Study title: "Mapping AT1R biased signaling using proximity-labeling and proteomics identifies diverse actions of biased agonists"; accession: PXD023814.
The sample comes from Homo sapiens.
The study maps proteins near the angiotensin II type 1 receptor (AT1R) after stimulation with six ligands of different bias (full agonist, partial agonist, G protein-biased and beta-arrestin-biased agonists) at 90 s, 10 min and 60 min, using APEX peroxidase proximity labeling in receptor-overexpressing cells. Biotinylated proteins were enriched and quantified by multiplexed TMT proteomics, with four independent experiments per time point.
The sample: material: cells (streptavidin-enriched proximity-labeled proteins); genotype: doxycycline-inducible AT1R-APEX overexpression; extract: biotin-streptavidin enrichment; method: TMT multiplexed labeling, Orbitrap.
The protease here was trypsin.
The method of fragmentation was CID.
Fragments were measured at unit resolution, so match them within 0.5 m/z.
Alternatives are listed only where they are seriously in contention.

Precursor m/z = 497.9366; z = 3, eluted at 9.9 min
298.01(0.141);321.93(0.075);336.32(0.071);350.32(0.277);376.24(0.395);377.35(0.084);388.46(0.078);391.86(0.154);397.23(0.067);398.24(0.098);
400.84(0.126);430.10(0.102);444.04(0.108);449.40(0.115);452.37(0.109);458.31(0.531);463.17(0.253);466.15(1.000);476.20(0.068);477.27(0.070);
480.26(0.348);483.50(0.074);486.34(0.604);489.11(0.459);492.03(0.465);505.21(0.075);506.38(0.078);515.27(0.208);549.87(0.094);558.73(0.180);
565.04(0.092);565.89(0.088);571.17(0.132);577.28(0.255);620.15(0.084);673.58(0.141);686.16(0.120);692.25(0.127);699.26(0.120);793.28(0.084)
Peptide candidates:
1. (+229.16)-HGFQTDNSK(+229.16) (99%)
Molecular formula: C59[13C]8H104N16[15N]2O20
Monoisotopic mass: 1490.7883 Da
Error: -0.2 ppm
Bonds covered: 6 of 8
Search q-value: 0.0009
Organism: Homo sapiens
Order not shown by the fragments: H1-F3
Fragment matches:
| m/z | ion |
|---|---|
| 376.24 | y1 |
| 463.17 | y2 |
| 577.28 | y3 |
| 692.25 | y4 |
| 793.28 | y5 |
| 397.23 | y5 2+ |
| 571.17 | b3 |
| 699.26 | b4 |
| 350.32 | b4 2+ |
| 400.84 | b5 2+ |
| 458.31 | b6 2+ |
| 515.27 | b7 2+ |
| 558.73 | b8 2+ |
| 506.38 | b7-H2O 2+ |
| 549.87 | b8-H2O 2+ |
| 492.03 | p-H2O 3+ |
| 377.35 | y1 13C |